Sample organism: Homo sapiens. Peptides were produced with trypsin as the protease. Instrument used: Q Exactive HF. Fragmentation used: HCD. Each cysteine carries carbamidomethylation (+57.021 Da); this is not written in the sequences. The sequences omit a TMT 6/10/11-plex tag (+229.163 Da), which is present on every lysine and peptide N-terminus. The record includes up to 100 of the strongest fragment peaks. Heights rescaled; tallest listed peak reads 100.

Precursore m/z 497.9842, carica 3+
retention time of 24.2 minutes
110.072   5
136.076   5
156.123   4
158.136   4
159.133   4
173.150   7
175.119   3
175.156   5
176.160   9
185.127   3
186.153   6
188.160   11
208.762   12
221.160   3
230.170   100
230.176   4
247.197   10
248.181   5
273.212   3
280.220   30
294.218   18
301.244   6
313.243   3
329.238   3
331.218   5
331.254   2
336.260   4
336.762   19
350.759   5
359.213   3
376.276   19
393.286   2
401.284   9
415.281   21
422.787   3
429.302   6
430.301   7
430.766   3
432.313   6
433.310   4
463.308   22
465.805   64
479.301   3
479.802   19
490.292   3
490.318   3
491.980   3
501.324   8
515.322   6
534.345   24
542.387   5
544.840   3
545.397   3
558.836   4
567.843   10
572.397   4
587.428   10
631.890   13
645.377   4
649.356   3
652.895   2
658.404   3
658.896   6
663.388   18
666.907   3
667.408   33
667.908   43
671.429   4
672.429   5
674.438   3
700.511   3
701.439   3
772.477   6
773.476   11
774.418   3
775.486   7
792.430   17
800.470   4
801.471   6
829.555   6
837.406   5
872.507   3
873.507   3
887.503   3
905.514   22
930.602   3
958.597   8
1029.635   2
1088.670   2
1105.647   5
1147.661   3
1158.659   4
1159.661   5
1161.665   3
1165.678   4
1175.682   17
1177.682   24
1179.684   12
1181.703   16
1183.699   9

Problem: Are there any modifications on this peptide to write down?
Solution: Negative.

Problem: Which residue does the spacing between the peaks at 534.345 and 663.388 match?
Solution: Here the gap is 129.043, a match for glutamate (E) with its residue mass of 129.043.

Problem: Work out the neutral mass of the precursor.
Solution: By the relation M = (m/z − 1.00728) × 3, M is 1490.931 Da.

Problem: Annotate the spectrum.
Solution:
376.276: y1 +K
463.308: y2 +S
534.345: y3 +A
663.388: y4 +E
792.430: y5 +E
905.514: y6 +I
587.428: b1 +K
294.218: b1(2+)
700.511: b2 +I
350.759: b2(2+)
829.555: b3 +E
415.281: b3(2+)
958.597: b4 +E
479.802: b4(2+)
1029.635: b5 +A
515.322: b5(2+)
558.836: b6(2+) +S
645.377: y4-18
774.418: y5-18
887.503: y6-18
930.602: a4
491.980: prec-18(3+)
230.170: intact tag

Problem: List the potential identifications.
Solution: KIEEASK
ID confidence: high

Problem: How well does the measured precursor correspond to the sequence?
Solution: Error in ppm: +2.1 (calculated m/z 497.9832).

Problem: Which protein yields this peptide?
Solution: Disabled homolog 2 (DAB2, P98082), residues 181 to 187.

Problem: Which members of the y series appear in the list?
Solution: y1, y2, y3, y4, y5 and y6.